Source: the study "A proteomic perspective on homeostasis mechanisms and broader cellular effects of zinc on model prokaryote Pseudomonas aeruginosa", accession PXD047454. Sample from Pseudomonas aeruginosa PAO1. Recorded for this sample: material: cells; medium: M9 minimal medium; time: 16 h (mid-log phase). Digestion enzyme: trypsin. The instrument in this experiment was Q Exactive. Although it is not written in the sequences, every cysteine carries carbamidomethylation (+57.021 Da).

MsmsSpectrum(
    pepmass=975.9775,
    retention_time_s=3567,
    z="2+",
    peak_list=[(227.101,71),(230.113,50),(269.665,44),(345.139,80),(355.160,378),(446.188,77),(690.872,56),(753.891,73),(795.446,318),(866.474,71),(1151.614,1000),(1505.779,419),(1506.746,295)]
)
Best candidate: SEQTPEQPSTAPNPALQR (fairly confident, 90%)
Modified residues: none | Calculated mass: 1949.9443 Da | Intensity explained: 84% | Species: Pseudomonas aeruginosa | Order not fixed by the main ion series: S1-Q3, P5-Q7, P8-T10, P12-R18
Fragment matches:
int(PE) 227.101
int(QT) 230.113
b3 345.139
int(PEQ) 355.160
b4 446.188
y7 795.446
y8 866.474
y11 1151.614
y14 1505.779